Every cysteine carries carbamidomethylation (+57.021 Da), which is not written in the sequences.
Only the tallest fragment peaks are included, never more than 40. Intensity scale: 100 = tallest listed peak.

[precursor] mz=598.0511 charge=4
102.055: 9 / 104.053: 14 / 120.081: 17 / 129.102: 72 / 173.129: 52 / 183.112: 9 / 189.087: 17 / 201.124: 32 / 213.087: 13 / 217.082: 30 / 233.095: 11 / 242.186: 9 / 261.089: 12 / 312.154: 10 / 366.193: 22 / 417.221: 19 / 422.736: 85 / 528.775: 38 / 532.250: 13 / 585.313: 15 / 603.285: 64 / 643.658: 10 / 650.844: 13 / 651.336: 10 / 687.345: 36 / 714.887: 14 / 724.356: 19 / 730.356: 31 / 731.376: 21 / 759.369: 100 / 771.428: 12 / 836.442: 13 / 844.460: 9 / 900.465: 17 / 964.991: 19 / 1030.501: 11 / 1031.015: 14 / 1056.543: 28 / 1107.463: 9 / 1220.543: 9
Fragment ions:
102.055,imm. E
104.053,imm. M
173.129,a2
183.112,b2-H2O
189.087,int SE-CO
201.124,b2
213.087,int PD
217.082,int SE
233.095,int EM-CO
242.186,int LK
261.089,int EM
312.154,b3-H2O
366.193,y6++
417.221,y3
422.736,y7++
528.775,y9++
532.250,y4
585.313,y10++
603.285,y5
643.658,y16+++
650.844,y11++
687.345,y17+++
714.887,y12++
730.356,y18+++
731.376,y6
759.369,y19+++
771.428,y13++
844.460,y7
900.465,y15++
964.991,y16++
1030.501,y17++
1056.543,y9
1220.543,b10
Candidate: ISEMEEELKMLPDLKADNQR
Posterior probability: 99%
Error: +3.7 ppm | Intensity explained: 84% | Organism: Homo sapiens

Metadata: The sample derives from Homo sapiens. The protein sample was treated with trypsin for digestion. The data were collected using HCD fragmentation.